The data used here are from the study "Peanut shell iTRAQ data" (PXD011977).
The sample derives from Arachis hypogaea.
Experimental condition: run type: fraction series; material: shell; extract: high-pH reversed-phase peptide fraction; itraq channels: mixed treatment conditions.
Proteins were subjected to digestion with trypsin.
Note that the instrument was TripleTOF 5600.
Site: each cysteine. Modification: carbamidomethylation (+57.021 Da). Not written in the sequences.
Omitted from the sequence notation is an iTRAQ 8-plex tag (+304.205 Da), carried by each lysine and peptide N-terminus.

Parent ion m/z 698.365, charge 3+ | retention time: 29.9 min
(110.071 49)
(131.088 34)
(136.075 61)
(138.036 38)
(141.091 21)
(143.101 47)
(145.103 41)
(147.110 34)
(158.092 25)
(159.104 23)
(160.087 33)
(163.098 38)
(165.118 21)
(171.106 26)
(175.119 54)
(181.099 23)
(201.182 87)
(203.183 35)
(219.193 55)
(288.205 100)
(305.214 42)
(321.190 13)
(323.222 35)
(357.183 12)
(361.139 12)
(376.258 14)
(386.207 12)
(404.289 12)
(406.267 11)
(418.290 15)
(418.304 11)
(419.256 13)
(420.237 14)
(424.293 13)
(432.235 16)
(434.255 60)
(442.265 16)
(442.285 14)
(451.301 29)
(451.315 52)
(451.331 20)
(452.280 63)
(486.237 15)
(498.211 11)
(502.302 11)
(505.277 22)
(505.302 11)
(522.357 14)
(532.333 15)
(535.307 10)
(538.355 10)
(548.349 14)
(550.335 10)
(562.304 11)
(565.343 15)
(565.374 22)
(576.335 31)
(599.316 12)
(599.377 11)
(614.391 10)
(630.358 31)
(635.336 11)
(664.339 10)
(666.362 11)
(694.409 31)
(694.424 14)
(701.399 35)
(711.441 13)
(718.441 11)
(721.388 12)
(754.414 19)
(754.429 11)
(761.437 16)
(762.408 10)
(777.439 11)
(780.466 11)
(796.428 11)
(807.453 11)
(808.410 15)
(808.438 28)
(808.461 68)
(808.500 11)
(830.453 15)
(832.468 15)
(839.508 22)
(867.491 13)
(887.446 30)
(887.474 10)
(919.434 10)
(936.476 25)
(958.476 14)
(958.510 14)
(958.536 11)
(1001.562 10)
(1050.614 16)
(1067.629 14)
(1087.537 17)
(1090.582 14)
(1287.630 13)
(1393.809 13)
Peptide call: FLENPTEAGEAGAVDLR (confidence 99%)
Theoretical neutral mass: 2092.0744 Da
Cleavages seen: 13 of 16
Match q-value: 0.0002
Protein: 2-hydroxyisoflavanone synthase (Ahy_B03g063157, A0A444ZWH8)
Protein positions: 419-435
Precursor neutral mass: 2092.073 Da
Peak assignments: 158.09: y1-NH3, 175.12: y1, 288.21: y2, 305.21: tag ion, 386.21: y3-NH3, 424.29: a1, 452.28: b1, 502.30: y4, 565.37: b2, 630.36: y6, 694.41: b3, 701.40: y7, 780.47: a4, 808.46: b4, 830.45: y8, 887.45: y9, 958.51: y10, 1087.54: y11